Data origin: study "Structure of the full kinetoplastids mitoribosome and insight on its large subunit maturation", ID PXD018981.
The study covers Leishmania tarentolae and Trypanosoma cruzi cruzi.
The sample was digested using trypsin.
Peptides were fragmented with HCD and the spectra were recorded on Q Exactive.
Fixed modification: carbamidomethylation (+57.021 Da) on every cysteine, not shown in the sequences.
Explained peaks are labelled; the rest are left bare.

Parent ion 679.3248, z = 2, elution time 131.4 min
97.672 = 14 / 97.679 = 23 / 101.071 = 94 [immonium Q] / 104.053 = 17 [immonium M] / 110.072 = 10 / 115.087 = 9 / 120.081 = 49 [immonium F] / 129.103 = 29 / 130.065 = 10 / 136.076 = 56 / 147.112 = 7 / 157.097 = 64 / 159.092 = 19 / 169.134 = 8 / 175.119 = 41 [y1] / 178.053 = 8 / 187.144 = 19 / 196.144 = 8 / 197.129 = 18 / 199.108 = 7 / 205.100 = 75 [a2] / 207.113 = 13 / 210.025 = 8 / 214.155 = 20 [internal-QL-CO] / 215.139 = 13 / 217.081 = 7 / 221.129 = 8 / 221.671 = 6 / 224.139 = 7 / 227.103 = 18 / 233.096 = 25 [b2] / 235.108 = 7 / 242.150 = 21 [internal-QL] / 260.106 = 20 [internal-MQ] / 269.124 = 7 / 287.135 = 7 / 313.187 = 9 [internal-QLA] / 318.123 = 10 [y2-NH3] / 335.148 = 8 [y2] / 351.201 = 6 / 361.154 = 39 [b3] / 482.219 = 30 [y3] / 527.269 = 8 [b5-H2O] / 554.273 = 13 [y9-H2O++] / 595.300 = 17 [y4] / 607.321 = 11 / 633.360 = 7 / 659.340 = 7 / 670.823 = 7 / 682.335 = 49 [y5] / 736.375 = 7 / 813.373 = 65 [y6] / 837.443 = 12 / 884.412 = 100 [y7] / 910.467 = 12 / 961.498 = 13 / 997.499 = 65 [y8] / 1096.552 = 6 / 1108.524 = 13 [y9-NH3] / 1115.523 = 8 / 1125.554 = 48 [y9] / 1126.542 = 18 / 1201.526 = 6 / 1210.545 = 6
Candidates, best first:
1) TMQLAMSLFCR: 0.99
Formula: C57H96N16O16S3
Calculated monoisotopic mass: 1356.6352 Da
Precursor error: -0.1 ppm
Share of listed intensity explained: 61%
Bond coverage: 9 of 10
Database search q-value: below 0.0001
Protein match: Uncharacterized protein (LtaPh_2009600, A0A640KKF8)
Order not fixed by the main ion series: T1-M2